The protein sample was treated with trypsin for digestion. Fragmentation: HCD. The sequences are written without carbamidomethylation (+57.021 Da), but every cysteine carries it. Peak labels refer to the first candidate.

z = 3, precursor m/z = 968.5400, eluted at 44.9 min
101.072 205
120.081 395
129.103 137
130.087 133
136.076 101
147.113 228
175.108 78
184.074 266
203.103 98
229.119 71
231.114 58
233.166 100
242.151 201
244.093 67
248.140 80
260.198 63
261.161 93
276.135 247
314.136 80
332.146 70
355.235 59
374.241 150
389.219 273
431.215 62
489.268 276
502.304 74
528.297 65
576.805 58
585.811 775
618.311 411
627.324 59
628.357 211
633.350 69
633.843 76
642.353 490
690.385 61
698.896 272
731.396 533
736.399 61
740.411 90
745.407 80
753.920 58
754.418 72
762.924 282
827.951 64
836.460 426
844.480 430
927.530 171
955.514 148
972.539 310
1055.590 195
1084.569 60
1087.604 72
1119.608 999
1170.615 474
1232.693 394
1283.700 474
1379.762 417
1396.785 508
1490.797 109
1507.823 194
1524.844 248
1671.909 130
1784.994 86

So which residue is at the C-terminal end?
Lysine (K)

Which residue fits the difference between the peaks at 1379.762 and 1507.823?
Measured gap 128.061 versus residue mass 128.059: a match to glutamine (Q).

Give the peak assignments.
147.113 = y1, 260.198 = y2, 374.241 = y3, 489.268 = y4, 618.311 = y5, 731.396 = y6, 844.480 = y7, 972.539 = y8, 1119.608 = y9, 1232.693 = y10, 1379.762 = y11, 690.385 = y11^2+, 1507.823 = y12, 754.418 = y12^2+, 203.103 = b2, 332.146 = b3, 431.215 = b4, 927.530 = b8, 1055.590 = b9, 528.297 = b9^2+, 1170.615 = b10, 585.811 = b10^2+, 1283.700 = b11, 642.353 = b11^2+, 1396.785 = b12, 698.896 = b12^2+, 1524.844 = b13, 762.924 = b13^2+, 1671.909 = b14, 836.460 = b14^2+, 1784.994 = b15, 129.103 = y1-18, 130.087 = y1-17, 955.514 = y8-17, 1490.797 = y12-17, 745.407 = y12-18^2+, 314.136 = b3-18, 576.805 = b10-18^2+, 633.350 = b11-18^2+, 633.843 = b11-17^2+, 753.920 = b13-18^2+, 827.951 = b14-17^2+, 175.108 = a2, 229.119 = int. EV, 233.166 = int. FI-28, 242.151 = int. LQ, 244.093 = int. QD, 248.140 = int. QF-28, 261.161 = int. FI, 276.135 = int. QF, 355.235 = int. LLQ, 389.219 = int. LQF, 502.304 = int. LLQF, 101.072 = Imm-Q, 120.081 = Imm-F

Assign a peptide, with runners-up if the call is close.
TTEVLRNLQDLLQFIFQLIEDNIK (confidence 99%)